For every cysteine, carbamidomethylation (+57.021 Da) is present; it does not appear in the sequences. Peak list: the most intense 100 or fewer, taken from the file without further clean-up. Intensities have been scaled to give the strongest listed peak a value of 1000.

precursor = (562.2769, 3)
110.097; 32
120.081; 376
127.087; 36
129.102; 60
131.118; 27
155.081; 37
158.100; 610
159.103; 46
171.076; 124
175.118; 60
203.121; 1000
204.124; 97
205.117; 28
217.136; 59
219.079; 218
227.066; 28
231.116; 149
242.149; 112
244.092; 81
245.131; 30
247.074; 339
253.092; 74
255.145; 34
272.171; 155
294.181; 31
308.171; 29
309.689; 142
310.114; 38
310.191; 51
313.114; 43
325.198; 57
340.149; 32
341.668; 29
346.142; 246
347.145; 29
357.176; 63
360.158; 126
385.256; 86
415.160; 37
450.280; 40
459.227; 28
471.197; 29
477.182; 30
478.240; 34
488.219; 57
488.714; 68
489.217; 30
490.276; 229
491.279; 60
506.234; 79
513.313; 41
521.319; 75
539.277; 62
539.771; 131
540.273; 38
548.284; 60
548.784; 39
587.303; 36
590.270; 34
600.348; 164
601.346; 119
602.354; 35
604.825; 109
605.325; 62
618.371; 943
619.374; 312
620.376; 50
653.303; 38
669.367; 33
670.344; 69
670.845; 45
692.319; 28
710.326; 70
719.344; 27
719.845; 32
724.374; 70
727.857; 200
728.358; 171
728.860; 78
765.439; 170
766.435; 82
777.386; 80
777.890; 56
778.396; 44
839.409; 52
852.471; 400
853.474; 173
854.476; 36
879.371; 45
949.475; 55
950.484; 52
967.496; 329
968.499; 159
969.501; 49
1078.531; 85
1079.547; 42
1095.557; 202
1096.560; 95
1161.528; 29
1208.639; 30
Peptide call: MVDMLQDSFPARFK
ID confidence: 99%
Monoisotopic mass: 1683.8113 Da
Precursor error: -1.4 ppm
Share of listed intensity explained: 72%
Bond coverage: 12 of 13
Source protein: Retinaldehyde-binding protein 1 (RLBP1, P12271)
Protein's organism: Homo sapiens
Measured neutral mass: 1683.809 Da
Order taken from the database: F13-K14
Peak labels:
y2: 294.181
y3: 450.280
y4: 521.319
y5: 618.371
y5(2+): 309.689
y6: 765.439
y7: 852.471
y8: 967.496
y9: 1095.557
y9(2+): 548.284
y10: 1208.639
y10(2+): 604.825
y11(2+): 670.344
y12(2+): 727.857
y13(2+): 777.386
b2: 231.116
b3: 346.142
b4: 477.182
b5: 590.270
y1-18: 129.102
y9-17: 1078.531
y9-18(2+): 539.277
y9-17(2+): 539.771
y12-17(2+): 719.344
a2: 203.121
internal-ML-28: 217.136
internal-DM-28: 219.079
internal-LQ: 242.149
internal-QD: 244.092
internal-ML: 245.131
internal-DM: 247.074
internal-PAR: 325.198
internal-LQD: 357.176
internal-DML: 360.158
internal-VDML: 459.227
internal-DMLQ: 488.219
imm. F: 120.081
a2+i: 204.124
y5(2+)+i: 310.191
b3+i: 347.145
y9-17(2+)+i: 540.273
y9(2+)+i: 548.784
y10(2+)+i: 605.325
y5+i: 619.374
y5+2i: 620.376
y11(2+)+i: 670.845
y12-17(2+)+i: 719.845
y12(2+)+i: 728.358
y12(2+)+2i: 728.860
y6+i: 766.435
y13(2+)+i: 777.890
y13(2+)+2i: 778.396
y7+i: 853.474
y7+2i: 854.476
y8+i: 968.499
y8+2i: 969.501
y9+i: 1096.560

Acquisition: This sample is of Homo sapiens origin. Digestion of the proteins employed trypsin. Ion dissociation was performed by HCD.